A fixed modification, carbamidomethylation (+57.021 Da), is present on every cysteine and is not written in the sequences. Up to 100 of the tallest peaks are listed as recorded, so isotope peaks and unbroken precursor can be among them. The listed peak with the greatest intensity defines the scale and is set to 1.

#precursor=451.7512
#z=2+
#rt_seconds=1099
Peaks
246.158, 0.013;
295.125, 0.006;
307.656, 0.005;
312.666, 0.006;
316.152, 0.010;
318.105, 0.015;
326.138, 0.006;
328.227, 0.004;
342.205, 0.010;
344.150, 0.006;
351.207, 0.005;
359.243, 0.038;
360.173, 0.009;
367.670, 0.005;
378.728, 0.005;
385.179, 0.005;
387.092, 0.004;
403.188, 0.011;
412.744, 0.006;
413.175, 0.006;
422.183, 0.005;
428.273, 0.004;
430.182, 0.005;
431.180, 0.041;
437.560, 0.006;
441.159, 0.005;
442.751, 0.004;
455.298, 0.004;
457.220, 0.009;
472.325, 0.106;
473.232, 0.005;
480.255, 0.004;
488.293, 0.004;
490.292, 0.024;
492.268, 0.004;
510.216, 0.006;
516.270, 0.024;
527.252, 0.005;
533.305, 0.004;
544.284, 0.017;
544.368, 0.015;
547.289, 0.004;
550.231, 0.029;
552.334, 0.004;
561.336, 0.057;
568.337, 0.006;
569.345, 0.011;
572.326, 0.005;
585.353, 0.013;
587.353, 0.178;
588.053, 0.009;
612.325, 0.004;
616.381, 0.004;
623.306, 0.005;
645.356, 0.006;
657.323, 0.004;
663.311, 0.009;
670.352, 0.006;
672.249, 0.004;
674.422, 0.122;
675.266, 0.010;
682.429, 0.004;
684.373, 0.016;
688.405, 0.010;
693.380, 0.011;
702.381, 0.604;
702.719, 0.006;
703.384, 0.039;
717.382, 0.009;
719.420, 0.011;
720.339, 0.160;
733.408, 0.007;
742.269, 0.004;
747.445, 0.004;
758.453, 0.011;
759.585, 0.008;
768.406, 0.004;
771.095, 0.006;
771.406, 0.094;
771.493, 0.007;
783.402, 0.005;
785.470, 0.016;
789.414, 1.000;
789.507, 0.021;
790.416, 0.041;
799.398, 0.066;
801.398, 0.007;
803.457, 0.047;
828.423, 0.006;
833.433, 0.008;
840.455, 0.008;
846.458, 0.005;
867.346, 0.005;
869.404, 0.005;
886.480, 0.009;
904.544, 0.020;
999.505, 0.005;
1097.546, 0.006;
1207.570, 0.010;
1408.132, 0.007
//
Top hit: LSDDLIAR (99%)
Modifications: none
Elemental formula: C38H67N11O14
Calculated mass: 901.4869 Da
Mass error: +1.1 ppm
Share of listed intensity explained: 68%
Backbone bonds with an ion: 6 of 7
Measured neutral mass: 901.488 Da
Stretches of unproven order: A7-R8
Fragment annotation:
- y2, 246.158
- y3, 359.243
- y4, 472.325
- y5, 587.353
- y6, 702.381
- y7, 789.414
- b3, 316.152
- b4, 431.180
- y4-NH3, 455.298
- y5-H2O, 569.345
- y6-H2O, 684.373
- y7-H2O, 771.406
- prec-H2O^2, 442.751
- internal-DLI, 342.205
- internal-DDL, 344.150
- y6 isotope, 703.384
- y7 isotope, 790.416

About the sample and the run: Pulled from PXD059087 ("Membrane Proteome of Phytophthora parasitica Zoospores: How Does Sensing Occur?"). Species sampled: Phytophthora nicotianae. The sample: material: zoospore flagella membrane fraction; time: zoospore stage; medium: V8 liquid medium, then 2% water agar for 7 days, zoospores released in water; extract: membrane-enriched (Mem-PER), SDS-PAGE gel band in-gel tryptic digest. The digest was prepared with trypsin. Instrument for these spectra: timsTOF Pro.